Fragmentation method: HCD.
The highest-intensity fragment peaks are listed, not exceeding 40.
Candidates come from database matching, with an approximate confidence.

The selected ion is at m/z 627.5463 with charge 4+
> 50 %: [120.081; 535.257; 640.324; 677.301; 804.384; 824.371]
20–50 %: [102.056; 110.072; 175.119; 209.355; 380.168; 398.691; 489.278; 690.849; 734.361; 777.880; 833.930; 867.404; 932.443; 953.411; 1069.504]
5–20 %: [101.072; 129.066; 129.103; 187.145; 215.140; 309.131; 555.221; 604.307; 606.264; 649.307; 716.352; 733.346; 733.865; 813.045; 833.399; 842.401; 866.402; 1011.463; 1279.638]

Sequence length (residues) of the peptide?
Its length is 24 residues.

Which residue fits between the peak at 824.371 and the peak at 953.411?
The residue mass of glutamate (E) is 129.043, which matches the gap of 129.040.

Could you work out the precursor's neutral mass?
(m/z − 1.00728) × 4 = 2506.156 Da.

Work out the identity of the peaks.
101.072 a2; 102.056 imm. E; 110.072 imm. H; 120.081 imm. F; 129.066 b2; 175.119 y1; 309.131 GGGH internal; 380.168 b5; 489.278 y4; 535.257 y9++; 604.307 y5; 606.264 b7; 640.324 y11++; 649.307 a8; 677.301 b8; 690.849 y12++; 733.346 y6; 734.361 y13++; 777.880 y14++; 804.384 y7; 824.371 b9; 833.399 y15-H2O++; 842.401 y15++; 932.443 y8; 953.411 b10; 1069.504 y9; 1279.638 y11

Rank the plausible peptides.
AGGGHPEAFESSTPLHQAEDSQVR, 99%

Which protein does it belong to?
Alpha-2-macroglobulin-like protein 1 (A2ML1, A8K2U0), residues 707 to 730.

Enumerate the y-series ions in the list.
y1, y4, y5, y6, y7, y8, y9, y11, y12, y13, y14 and y15.

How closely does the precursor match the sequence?
Calculation gives m/z 627.5441, hence an error of +3.5 ppm.